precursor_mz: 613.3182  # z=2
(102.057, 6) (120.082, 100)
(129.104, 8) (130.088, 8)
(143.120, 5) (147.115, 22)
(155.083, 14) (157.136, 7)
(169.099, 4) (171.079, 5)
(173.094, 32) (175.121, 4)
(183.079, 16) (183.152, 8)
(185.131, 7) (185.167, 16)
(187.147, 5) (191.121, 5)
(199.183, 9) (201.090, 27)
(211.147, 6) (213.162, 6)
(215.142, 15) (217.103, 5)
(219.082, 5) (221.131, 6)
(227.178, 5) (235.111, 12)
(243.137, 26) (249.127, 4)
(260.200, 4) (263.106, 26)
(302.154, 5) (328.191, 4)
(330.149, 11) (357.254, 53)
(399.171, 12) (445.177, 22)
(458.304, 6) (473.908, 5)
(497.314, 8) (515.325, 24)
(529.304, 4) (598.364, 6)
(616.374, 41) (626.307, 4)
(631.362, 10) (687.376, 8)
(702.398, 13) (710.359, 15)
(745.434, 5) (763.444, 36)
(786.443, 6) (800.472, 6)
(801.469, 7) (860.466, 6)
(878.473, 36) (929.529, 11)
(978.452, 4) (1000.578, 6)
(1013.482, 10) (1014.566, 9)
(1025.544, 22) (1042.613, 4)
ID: EAFDFTGTPIK
Posterior probability: 0.99
Modifications: none | Precursor mass error: +15.6 ppm | Intensity explained: 67% | Bonds covered: 9 of 10 | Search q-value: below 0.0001 | Residues whose order the peaks leave open: E1-A2
Assigned peaks:
* 102.057 = a1
* 120.082 = imm. F
* 129.104 = y1-H2O
* 130.088 = y1-NH3
* 147.115 = y1
* 173.094 = a2
* 183.079 = b2-H2O
* 183.152 = int PI-CO
* 201.090 = b2
* 211.147 = int PI
* 221.131 = int FT-CO
* 235.111 = int FD-CO
* 249.127 = int FT
* 260.200 = y2
* 263.106 = int FD
* 330.149 = b3-H2O
* 357.254 = y3
* 445.177 = b4-H2O
* 458.304 = y4
* 497.314 = y5-H2O
* 515.325 = y5
* 598.364 = y6-H2O
* 616.374 = y6
* 745.434 = y7-H2O
* 763.444 = y7
* 860.466 = y8-H2O
* 878.473 = y8
* 1025.544 = y9
Probable second peptide in the scan: LITLVSAPEGVK (2+, m/z 613.88): b2 227.178, y5 529.304, y7 687.376, y8 786.443, y10 1000.578

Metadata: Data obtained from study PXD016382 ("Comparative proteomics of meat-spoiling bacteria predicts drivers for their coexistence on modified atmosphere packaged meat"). The sample: material: bacterial cells; medium: meat simulation medium; time: exponential growth phase. Cleavage enzyme: trypsin. Spectra were acquired by HCD fragmentation; the instrument was Q Exactive HF-X.